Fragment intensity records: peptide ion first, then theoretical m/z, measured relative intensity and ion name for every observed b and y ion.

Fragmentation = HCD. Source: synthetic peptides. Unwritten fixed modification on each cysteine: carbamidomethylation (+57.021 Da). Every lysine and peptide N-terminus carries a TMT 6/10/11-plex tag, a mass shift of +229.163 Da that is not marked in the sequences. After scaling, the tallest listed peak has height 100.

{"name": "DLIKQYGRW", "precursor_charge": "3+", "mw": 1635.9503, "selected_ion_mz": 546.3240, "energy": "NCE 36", "peak_list": [[205.097,16,"y1"],[345.197,56,"b1"],[361.198,3,"y2"],[418.220,9,"y3"],[458.281,44,"b2"],[464.815,73,"b4++"],[528.845,90,"b5++"],[533.803,13,"y6++"],[571.365,25,"b3"],[581.283,10,"y4"],[590.345,15,"y7++"],[610.376,36,"b6++"],[638.887,59,"b7++"],[646.887,100,"y8++"],[709.342,10,"y5"],[1066.599,4,"y6"],[1179.684,1,"y7"],[1276.767,1,"b7"]]}

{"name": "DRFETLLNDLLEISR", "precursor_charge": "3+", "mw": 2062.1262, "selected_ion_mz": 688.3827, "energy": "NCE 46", "peak_list": [[175.119,100,"y1"],[251.153,17,"b2++"],[262.151,10,"y2"],[345.197,17,"b1"],[375.235,20,"y3"],[389.208,17,"b4++"],[439.732,19,"b5++"],[496.274,19,"b6++"],[504.278,20,"y4"],[552.816,14,"b7++"],[609.838,15,"b8++"],[617.362,27,"y5"],[667.351,68,"b9++"],[730.446,29,"y6"],[845.473,7,"y7"],[878.457,6,"b5"],[959.516,8,"y8"]]}

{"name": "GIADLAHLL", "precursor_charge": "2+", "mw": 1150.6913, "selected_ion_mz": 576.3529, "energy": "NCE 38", "peak_list": [[245.186,4,"y2"],[287.192,2,"b1"],[382.245,8,"y3"],[400.276,4,"b2"],[453.282,1,"y4"],[454.264,24,"b7++"],[471.313,3,"b3"],[510.806,3,"b8++"],[586.340,48,"b4"],[699.424,40,"b5"],[770.461,100,"b6"],[907.520,2,"b7"]]}

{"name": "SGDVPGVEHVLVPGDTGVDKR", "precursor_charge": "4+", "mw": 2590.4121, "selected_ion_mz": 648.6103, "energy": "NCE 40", "peak_list": [[175.119,14,"y1"],[266.692,45,"y2++"],[317.202,3,"b1"],[324.206,1,"y3++"],[402.250,2,"y5++"],[452.774,47,"y6++"],[489.251,68,"b3"],[510.288,2,"y7++"],[532.377,29,"y2"],[538.799,3,"y8++"],[541.312,3,"y13+++"],[554.285,43,"b9++"],[587.325,100,"y9++"],[588.319,64,"b4"],[603.819,14,"b10++"],[636.859,20,"y10++"],[647.404,3,"y3"],[660.361,6,"b11++"],[685.372,4,"b5"],[693.401,20,"y11++"],[742.393,43,"b6"],[742.935,9,"y12++"],[803.494,2,"y5"],[811.465,3,"y13++"],[841.462,24,"b7"],[904.541,10,"y6"],[970.504,66,"b8"],[1076.590,4,"y8"],[1107.563,3,"b9"],[1173.642,35,"y9"],[1272.711,3,"y10"],[1385.795,3,"y11"]]}

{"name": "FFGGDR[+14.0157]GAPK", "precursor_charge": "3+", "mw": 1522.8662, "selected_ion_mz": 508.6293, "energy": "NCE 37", "peak_list": [[237.168,28,"y2++"],[376.276,21,"y1"],[377.239,23,"b1"],[386.256,67,"y5++"],[462.250,14,"b6++"],[473.328,100,"y2"],[490.761,6,"b7++"],[500.790,11,"y8++"],[524.307,12,"b2"],[526.280,5,"b8++"],[544.366,11,"y3"],[574.325,32,"y9++"],[581.328,8,"b3"],[601.387,35,"y4"],[638.350,12,"b4"],[753.377,46,"b5"]]}

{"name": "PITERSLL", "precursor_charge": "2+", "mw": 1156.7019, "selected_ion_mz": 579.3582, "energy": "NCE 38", "peak_list": [[132.102,21,"y1"],[245.186,14,"y2"],[413.753,100,"b5++"],[440.307,60,"b2"],[457.269,42,"b6++"],[488.319,42,"y4"],[513.811,44,"b7++"],[541.355,47,"b3"],[617.362,12,"y5"],[670.397,57,"b4"],[718.409,31,"y6"],[831.493,22,"y7"]]}

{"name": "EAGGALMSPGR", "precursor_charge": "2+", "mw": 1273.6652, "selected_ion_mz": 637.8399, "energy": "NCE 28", "peak_list": [[175.119,44,"y1"],[329.193,47,"y3"],[359.213,100,"b1"],[416.225,27,"y4"],[430.250,47,"b2"],[487.271,13,"b3"],[544.293,12,"b4"],[547.266,17,"y5"],[615.330,45,"b5"],[660.350,14,"y6"],[728.414,61,"b6"],[731.387,8,"y7"],[788.408,10,"y8"],[845.430,34,"y9"],[859.455,49,"b7"],[916.467,70,"y10"],[946.487,71,"b8"],[1100.561,17,"b10"]]}

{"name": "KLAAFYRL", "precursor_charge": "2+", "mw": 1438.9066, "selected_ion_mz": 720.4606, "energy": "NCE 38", "peak_list": [[288.203,15,"y2"],[421.797,75,"b4++"],[451.266,14,"y3"],[495.331,100,"b5++"],[576.863,53,"b6++"],[587.428,55,"b1"],[598.335,10,"y4"],[654.913,76,"b7++"],[669.372,12,"y5"],[700.512,19,"b2"],[740.409,33,"y6"],[771.549,31,"b3"],[842.586,34,"b4"],[853.493,32,"y7"],[989.655,27,"b5"],[1152.718,22,"b6"]]}

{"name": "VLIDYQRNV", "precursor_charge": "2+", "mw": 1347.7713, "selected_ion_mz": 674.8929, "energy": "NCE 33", "peak_list": [[232.129,7,"y2"],[329.239,54,"b1"],[388.230,5,"y3"],[442.323,29,"b2"],[516.289,3,"y4"],[555.407,19,"b3"],[559.332,35,"b7++"],[616.353,19,"b8++"],[670.434,100,"b4"],[679.352,86,"y5"],[794.379,9,"y6"],[833.497,9,"b5"],[907.463,9,"y7"],[961.556,7,"b6"],[1020.547,23,"y8"],[1117.657,1,"b7"]]}

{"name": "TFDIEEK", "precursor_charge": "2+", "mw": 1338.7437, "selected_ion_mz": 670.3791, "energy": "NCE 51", "peak_list": [[331.218,41,"b1"],[376.276,30,"y1"],[478.286,14,"b2"],[505.318,13,"y2"],[593.313,100,"b3"],[634.361,12,"y3"],[706.397,4,"b4"],[747.445,5,"y4"],[835.440,3,"b5"],[862.472,1,"y5"]]}

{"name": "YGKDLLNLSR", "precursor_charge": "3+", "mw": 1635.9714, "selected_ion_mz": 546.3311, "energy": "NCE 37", "peak_list": [[175.119,62,"y1"],[262.151,6,"y2"],[375.235,4,"y3"],[393.234,11,"b1"],[404.260,4,"b3++"],[450.255,3,"b2"],[461.774,99,"b4++"],[489.278,10,"y4"],[518.316,46,"b5++"],[574.858,41,"b6++"],[594.369,3,"y8++"],[602.362,10,"y5"],[622.880,28,"y9++"],[631.879,100,"b7++"],[688.421,21,"b8++"],[715.446,51,"y6"],[731.937,38,"b9++"],[830.473,7,"y7"],[922.540,1,"b4"]]}

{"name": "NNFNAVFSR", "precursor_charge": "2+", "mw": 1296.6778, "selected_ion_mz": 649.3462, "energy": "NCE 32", "peak_list": [[175.119,43,"y1"],[262.151,10,"y2"],[344.213,22,"b1"],[409.219,10,"y3"],[458.256,25,"b2"],[508.288,8,"y4"],[579.325,9,"y5"],[605.324,21,"b3"],[693.368,15,"y6"],[719.367,44,"b4"],[790.405,100,"b5"],[840.436,18,"y7"],[889.473,72,"b6"],[954.479,23,"y8"],[1036.541,19,"b7"],[1123.573,28,"b8"]]}